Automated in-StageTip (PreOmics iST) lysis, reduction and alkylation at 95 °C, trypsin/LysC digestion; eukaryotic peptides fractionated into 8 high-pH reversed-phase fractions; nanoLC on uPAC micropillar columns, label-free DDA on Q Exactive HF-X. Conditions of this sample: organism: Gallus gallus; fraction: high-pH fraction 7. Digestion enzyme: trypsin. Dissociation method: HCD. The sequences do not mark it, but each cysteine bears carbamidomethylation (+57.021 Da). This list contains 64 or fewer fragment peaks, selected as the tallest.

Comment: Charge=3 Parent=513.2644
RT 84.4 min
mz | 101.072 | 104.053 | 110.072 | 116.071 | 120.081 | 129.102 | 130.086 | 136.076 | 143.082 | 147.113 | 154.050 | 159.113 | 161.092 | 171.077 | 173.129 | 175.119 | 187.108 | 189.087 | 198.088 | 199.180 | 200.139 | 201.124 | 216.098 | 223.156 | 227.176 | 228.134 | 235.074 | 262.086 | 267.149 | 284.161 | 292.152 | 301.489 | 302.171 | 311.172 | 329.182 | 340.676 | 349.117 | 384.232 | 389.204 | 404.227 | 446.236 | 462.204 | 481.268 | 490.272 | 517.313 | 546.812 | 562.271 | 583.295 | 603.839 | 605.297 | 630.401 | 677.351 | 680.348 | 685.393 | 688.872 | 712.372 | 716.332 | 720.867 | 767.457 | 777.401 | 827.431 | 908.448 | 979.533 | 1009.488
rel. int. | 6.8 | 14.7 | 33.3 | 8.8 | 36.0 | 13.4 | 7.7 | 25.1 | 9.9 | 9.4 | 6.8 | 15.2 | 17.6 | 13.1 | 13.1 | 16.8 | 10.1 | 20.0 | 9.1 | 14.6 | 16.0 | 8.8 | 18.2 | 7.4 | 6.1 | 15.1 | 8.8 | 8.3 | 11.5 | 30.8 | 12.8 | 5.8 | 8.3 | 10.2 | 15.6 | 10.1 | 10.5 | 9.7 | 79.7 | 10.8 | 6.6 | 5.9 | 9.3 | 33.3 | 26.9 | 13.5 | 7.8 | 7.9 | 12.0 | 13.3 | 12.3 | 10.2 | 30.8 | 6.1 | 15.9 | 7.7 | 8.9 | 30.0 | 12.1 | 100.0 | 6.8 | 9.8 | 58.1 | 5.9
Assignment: TSLLNTMPPHSSPR, probability 99%
Modified residues: none | Calculated monoisotopic mass: 1536.7719 Da | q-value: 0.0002 | Organism: Gallus gallus | Precursor neutral mass: 1536.771 Da
Fragment ions:
104.053	imm M
110.072	imm H
161.092	a_2
171.077	b_2-18
173.129	int SL-28
175.119	y_1
189.087	b_2
198.088	int NT-18
199.180	int LL-28
200.139	int LN-28
201.124	int SL
216.098	int NT
227.176	int LL
228.134	int LN
284.161	b_3-18
292.152	y_5^2
302.171	b_3
311.172	int LNT-18
329.182	int LNT
340.676	y_6^2
389.204	y_7^2
446.236	y_4
562.271	y_10^2
583.295	y_5
680.348	y_6
777.401	y_7
908.448	y_8
1009.488	y_9
Another precursor seems to contribute: VSM(ox)NLPDHIITQR (3+, m/z 513.94): b_2 187.108, y_3 404.227, y_4 517.313, y_6 767.457, y_8 979.533